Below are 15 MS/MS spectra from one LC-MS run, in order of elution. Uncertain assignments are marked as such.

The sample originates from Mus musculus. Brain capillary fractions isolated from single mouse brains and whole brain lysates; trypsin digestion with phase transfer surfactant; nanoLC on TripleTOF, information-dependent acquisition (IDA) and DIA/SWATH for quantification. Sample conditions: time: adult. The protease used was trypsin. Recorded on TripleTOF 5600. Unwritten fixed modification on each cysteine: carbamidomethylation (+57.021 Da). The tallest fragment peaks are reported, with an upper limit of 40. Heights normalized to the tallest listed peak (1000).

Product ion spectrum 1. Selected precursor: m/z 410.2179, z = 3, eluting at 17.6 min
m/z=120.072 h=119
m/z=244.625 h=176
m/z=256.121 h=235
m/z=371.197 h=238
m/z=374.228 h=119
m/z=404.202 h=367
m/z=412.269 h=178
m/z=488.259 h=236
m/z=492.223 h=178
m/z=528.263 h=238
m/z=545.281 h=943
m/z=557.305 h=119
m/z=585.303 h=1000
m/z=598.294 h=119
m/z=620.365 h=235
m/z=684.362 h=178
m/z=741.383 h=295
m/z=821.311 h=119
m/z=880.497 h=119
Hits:
1. GRLEEVGNQAR - 90%
Precursor mass error: -0.1 ppm
Protein's organism: Mus musculus
Peak annotations:
- b7++, 371.197
- y4, 488.259
- y5-NH3, 528.263
- y5, 545.281
- a5, 557.305
- b5, 585.303
- b6, 684.362
- b7, 741.383

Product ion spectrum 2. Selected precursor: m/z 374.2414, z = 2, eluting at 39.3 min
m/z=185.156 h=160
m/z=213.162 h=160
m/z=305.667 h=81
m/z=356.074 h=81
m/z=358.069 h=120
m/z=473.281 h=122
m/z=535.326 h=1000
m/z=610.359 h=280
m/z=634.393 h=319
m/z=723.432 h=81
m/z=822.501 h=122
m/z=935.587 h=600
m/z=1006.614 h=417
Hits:
1. IVAAFVK - 90%
Precursor mass error: -1.1 ppm
Protein's organism: Mus musculus
Peak annotations:
- b2, 213.162
- y5, 535.326
- y6, 634.393

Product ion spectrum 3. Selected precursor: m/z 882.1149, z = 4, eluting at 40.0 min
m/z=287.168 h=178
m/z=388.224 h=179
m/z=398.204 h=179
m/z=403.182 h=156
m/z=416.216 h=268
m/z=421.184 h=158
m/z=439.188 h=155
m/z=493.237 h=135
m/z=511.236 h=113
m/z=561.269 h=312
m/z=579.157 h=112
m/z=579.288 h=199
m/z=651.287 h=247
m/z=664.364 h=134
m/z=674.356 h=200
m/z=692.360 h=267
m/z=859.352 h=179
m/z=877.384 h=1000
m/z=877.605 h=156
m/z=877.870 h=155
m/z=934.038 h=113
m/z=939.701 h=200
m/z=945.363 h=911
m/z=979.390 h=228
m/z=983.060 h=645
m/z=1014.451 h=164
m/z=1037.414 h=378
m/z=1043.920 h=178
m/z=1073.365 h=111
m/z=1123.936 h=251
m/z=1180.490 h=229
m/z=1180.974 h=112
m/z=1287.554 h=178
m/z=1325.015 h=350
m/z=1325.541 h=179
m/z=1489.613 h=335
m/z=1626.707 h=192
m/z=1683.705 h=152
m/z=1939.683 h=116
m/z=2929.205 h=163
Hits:
1. TGSGLYLGQCELCECNGHSDLCHPETGACSR - 90%
Precursor mass error: +0.9 ppm
Protein's organism: Mus musculus
Peak annotations:
- b5-H2O, 398.204
- b5, 416.216
- y8++, 439.188
- b6-H2O, 561.269
- b6, 579.288
- y6, 651.287
- a7, 664.364
- b7-H2O, 674.356
- b7, 692.360
- y8, 877.384
- parent-H2O++++, 877.605
- parent-NH3++++, 877.870
- y24+++, 945.363
- y17++, 979.390
- y25+++, 983.060
- y9, 1014.451
- y26+++, 1037.414
- y18++, 1043.920
- y19++, 1123.936
- y20++, 1180.490
- y11, 1287.554
- b23++, 1325.015
- y13, 1489.613
- y15, 1683.705
- y25-H2O, 2929.205

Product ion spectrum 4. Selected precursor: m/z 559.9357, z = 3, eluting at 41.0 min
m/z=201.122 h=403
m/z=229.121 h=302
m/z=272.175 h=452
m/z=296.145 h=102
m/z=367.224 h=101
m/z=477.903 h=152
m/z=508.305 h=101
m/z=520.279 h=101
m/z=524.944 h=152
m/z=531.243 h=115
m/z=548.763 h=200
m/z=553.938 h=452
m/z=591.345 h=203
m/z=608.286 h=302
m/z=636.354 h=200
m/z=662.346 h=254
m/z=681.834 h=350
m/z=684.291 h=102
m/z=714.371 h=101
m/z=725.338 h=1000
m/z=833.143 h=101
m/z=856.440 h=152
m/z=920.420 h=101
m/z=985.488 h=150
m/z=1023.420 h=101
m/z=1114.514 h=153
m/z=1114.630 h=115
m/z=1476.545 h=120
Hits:
1. DLSFTEEGYQVHPR - 99%
Precursor mass error: +3.5 ppm
Protein's organism: Mus musculus
Peak annotations:
- a2, 201.122
- b2, 229.121
- y2, 272.175
- y4, 508.305
- y9-H2O++, 548.763
- parent-H2O+++, 553.938
- y10++, 608.286
- y5, 636.354
- y11++, 681.834
- y12++, 725.338
- y7, 856.440
- y8, 985.488
- y9, 1114.514

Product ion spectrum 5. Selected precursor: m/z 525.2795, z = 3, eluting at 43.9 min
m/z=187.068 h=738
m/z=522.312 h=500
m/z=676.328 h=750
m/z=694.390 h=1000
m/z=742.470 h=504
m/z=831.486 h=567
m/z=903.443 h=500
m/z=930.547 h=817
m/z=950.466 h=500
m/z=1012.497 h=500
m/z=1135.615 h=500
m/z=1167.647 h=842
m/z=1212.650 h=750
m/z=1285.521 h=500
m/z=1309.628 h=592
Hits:
1. DAESQLVLQEWKK - 90%
Precursor mass error: +1.2 ppm
Peak annotations:
- b2, 187.068
- y8++, 522.312
- y11++, 694.390
- y6, 831.486
- y7, 930.547

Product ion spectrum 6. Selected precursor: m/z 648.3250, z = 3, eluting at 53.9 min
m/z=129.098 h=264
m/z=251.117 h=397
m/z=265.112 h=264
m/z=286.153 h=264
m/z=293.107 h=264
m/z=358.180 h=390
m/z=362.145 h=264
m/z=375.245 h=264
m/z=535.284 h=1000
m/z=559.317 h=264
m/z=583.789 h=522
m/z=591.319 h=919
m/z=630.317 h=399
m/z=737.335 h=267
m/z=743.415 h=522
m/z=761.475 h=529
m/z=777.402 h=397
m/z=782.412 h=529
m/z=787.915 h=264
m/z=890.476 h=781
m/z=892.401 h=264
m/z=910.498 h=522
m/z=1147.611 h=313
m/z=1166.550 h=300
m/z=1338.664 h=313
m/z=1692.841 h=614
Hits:
1. YSEIKPYGLDWSELSR - 90%
Precursor mass error: +3.0 ppm
Protein's organism: Mus musculus
Peak annotations:
- b10++, 583.789
- y5, 591.319
- y6, 777.402
- y13++, 782.412
- y7, 892.401
- b10, 1166.550
- y14, 1692.841

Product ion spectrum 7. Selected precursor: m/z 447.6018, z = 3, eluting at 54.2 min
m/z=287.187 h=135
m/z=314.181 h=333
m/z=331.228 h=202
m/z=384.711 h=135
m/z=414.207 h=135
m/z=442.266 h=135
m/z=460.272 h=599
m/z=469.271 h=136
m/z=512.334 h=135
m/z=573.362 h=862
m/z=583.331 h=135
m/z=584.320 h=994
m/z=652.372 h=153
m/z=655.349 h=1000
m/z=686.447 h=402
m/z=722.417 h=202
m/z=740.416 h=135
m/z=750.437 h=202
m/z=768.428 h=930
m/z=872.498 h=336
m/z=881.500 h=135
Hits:
1. ARQLDALLEALK - 99%
Precursor mass error: +0.9 ppm
Protein's organism: Mus musculus
Peak annotations:
- y5++, 287.187
- y3, 331.228
- y4-H2O, 442.266
- y4, 460.272
- y5, 573.362
- b5, 584.320
- b6, 655.349
- y6, 686.447
- b7-H2O, 750.437
- b7, 768.428
- y8, 872.498

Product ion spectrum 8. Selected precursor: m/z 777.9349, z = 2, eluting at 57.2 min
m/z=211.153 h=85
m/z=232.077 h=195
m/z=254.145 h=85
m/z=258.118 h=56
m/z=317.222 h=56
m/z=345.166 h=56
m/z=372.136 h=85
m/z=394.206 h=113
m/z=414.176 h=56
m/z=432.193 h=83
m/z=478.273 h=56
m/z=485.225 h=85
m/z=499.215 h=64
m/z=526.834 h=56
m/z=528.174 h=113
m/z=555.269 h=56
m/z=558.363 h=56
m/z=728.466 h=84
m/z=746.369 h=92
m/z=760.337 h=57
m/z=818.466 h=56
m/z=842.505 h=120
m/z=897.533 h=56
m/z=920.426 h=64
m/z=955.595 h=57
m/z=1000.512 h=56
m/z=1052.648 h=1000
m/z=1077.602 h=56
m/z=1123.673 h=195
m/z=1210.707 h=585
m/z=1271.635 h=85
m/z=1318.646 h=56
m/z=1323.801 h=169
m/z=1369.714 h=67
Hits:
1. ACISAPINGLLQVAK - 99%
Precursor mass error: -3.0 ppm
Protein's organism: Mus musculus
Peak annotations:
- b2, 232.077
- y3, 317.222
- b3, 345.166
- b4-H2O, 414.176
- b4, 432.193
- b5-H2O, 485.225
- y10++, 526.834
- y5, 558.363
- y7, 728.466
- y8, 842.505
- y9, 955.595
- y10, 1052.648
- y11, 1123.673
- y12, 1210.707
- y13, 1323.801

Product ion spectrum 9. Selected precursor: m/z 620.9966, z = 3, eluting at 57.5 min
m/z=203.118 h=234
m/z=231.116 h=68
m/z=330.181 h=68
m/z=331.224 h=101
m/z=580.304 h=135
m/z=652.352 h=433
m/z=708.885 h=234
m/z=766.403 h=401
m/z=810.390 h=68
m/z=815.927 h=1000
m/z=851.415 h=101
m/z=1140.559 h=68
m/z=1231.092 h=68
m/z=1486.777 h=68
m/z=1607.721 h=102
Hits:
1. VMVDLGSGPLTLMTDRR - 90%
Precursor mass error: +4.4 ppm
Protein's organism: Mus musculus
Peak annotations:
- a2, 203.118
- b2, 231.116
- b3, 330.181
- y2, 331.224
- y12++, 652.352
- y13++, 708.885
- y14++, 766.403
- y15++, 815.927

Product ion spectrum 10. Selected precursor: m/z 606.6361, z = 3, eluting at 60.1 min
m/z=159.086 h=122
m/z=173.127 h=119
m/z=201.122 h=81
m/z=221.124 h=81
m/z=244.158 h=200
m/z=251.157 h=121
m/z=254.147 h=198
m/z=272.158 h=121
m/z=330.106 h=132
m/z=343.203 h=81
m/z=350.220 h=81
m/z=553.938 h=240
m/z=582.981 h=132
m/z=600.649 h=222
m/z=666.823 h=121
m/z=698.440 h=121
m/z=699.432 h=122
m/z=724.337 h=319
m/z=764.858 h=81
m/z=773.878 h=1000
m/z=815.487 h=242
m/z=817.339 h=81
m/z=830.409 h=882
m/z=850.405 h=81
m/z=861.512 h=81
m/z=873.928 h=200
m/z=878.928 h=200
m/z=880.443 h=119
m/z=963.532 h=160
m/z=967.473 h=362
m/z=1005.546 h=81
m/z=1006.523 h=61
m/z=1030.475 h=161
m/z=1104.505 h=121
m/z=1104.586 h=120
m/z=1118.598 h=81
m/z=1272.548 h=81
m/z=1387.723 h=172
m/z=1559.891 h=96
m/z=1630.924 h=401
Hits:
1. ASIVDDIHSTFDELQK - 90%
Precursor mass error: +1.2 ppm
Peak annotations:
- internal SI-CO, 173.127
- internal SI, 201.122
- b3-H2O, 254.147
- b3, 272.158
- y11++, 666.823
- y12++, 724.337
- y13-H2O++, 764.858
- y13++, 773.878
- y14++, 830.409
- y15++, 873.928
- y7, 880.443
- y8, 967.473

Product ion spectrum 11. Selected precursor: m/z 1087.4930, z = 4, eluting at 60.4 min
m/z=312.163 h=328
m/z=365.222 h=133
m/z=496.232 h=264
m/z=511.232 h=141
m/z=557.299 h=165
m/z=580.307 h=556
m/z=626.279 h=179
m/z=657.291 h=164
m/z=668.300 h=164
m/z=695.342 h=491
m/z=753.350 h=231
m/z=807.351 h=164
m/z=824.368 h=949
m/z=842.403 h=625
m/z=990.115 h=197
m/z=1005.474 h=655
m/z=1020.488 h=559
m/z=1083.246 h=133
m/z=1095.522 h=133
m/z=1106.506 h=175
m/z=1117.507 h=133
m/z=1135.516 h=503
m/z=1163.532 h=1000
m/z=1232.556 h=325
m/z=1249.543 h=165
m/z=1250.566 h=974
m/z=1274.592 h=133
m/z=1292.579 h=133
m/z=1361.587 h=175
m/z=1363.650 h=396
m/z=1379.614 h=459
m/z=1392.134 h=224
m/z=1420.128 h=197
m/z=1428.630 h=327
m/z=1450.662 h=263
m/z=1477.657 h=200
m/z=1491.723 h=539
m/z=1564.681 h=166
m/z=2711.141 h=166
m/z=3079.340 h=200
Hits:
1. NLHMEQAPVDLDQPTSSFHVGTCFANAESGTYFDGTGFAK - 90%
Precursor mass error: +2.5 ppm
Protein's organism: Mus musculus
Peak annotations:
- y3, 365.222
- b4, 496.232
- internal LHME, 511.232
- y6, 580.307
- y7, 695.342
- b7-NH3, 807.351
- b7, 824.368
- y8, 842.403
- b27+++, 990.115
- y9, 1005.474
- b9, 1020.488
- parent-NH3++++, 1083.246
- y10, 1106.506
- b10-H2O, 1117.507
- b10, 1135.516
- y11, 1163.532
- y12-H2O, 1232.556
- y12, 1250.566
- y13-H2O, 1361.587
- b12, 1363.650
- y13, 1379.614
- b25++, 1392.134
- y27-NH3++, 1420.128
- y27++, 1428.630
- y14, 1450.662
- y15, 1564.681
- b28-H2O, 3079.340

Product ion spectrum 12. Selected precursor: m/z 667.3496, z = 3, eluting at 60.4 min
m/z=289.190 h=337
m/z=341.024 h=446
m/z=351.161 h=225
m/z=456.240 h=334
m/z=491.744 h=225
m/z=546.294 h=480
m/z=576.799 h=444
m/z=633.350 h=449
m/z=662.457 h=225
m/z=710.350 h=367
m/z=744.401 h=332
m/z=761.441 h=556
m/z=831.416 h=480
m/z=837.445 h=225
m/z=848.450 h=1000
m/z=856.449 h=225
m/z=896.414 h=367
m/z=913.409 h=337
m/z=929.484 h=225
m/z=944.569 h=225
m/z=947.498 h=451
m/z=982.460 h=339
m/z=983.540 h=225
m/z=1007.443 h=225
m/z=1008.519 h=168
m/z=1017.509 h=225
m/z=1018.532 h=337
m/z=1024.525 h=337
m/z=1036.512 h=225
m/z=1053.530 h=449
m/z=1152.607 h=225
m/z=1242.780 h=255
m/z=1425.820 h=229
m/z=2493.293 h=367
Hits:
1. SQGPLEVAEAAVSQSSGLAAK - 60%
Peak annotations:
- y3, 289.190
- y7, 633.350
- y8-NH3, 744.401
- y9-NH3, 831.416
- y9, 848.450
- y10, 947.498
- b11-NH3, 1036.512
- b11, 1053.530
- b12, 1152.607

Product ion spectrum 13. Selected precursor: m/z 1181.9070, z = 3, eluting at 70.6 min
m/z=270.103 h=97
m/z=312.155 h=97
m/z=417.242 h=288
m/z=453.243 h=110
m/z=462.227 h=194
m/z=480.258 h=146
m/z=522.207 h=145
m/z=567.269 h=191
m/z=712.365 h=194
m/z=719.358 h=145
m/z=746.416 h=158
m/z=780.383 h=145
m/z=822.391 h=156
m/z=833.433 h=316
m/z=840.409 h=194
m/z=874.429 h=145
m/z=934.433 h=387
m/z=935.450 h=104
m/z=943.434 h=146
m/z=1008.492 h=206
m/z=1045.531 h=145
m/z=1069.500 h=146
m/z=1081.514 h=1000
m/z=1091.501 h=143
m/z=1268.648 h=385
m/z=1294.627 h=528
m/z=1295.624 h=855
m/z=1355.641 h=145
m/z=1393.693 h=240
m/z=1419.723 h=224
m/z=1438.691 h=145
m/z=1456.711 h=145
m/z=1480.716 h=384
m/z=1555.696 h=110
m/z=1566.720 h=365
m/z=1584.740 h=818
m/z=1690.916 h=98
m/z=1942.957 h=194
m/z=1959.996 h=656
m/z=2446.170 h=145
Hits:
1. LGPDDTLQGQELSTEPDGPLSVNVFTSAEELER - 90%
Precursor mass error: +2.6 ppm
Protein's organism: Mus musculus
Peak annotations:
- y3, 417.242
- b7, 712.365
- b8-H2O, 822.391
- b8, 840.409
- y8, 934.433
- y9, 1081.514
- y11, 1294.627
- y12, 1393.693
- b14-NH3, 1438.691
- y13, 1480.716
- b15-H2O, 1566.720
- b15, 1584.740
- y18-NH3, 1942.957
- y18, 1959.996
- b24-NH3, 2446.170

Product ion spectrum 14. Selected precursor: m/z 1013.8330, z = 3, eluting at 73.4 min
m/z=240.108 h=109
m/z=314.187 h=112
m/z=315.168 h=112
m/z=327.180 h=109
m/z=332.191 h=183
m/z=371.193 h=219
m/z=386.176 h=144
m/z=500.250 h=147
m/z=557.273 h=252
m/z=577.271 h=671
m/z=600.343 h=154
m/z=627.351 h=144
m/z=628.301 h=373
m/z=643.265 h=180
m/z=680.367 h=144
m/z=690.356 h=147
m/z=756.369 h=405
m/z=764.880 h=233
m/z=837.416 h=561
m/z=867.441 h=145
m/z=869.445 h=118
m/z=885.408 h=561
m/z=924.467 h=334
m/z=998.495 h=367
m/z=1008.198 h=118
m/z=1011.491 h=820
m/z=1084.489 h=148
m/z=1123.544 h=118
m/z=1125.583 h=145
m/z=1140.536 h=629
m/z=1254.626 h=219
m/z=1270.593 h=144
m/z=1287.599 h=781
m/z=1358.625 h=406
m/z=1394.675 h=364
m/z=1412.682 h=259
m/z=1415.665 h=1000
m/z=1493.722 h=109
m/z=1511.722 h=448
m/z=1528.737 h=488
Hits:
1. LEQWAQELQQTGVLGAFESSFLNMQGK - 99%
Precursor mass error: -1.2 ppm
Protein's organism: Mus musculus
Peak annotations:
- y3-NH3, 315.168
- y3, 332.191
- b3, 371.193
- b4, 557.273
- y5, 577.271
- b5, 628.301
- y6, 690.356
- b6, 756.369
- y14++, 764.880
- y7, 837.416
- b7, 885.408
- y8, 924.467
- b8, 998.495
- y9, 1011.491
- y10, 1140.536
- b10, 1254.626
- y11-NH3, 1270.593
- y11, 1287.599
- y12, 1358.625
- b12-H2O, 1394.675
- b12, 1412.682
- y13, 1415.665
- b13-H2O, 1493.722
- b13, 1511.722
- y14, 1528.737

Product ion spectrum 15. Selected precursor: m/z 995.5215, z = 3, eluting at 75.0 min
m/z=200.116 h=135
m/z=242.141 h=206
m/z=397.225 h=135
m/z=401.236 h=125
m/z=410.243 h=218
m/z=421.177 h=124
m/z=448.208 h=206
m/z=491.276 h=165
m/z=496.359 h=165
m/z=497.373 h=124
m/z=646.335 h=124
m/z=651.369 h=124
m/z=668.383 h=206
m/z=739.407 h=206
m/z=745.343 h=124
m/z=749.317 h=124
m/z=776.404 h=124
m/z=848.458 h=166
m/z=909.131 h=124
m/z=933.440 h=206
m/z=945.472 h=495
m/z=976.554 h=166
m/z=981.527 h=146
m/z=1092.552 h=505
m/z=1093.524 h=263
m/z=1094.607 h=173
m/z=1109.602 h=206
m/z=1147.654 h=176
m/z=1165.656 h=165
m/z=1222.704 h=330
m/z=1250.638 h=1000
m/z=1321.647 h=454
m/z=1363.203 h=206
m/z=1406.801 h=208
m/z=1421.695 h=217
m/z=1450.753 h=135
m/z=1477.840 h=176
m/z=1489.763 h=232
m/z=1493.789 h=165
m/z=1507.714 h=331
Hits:
1. LQPALQTLDELLAAGEAGTFDIAVVDADK - 90%
Precursor mass error: +1.2 ppm
Protein's organism: Mus musculus
Peak annotations:
- b4, 410.243
- internal GTFD, 421.177
- y4, 448.208
- y6, 646.335
- y9, 945.472
- y10, 1092.552
- b10, 1109.602
- y12, 1250.638
- y13, 1321.647
- y27-H2O++, 1363.203
- b13, 1406.801
- b14, 1477.840
- y15, 1507.714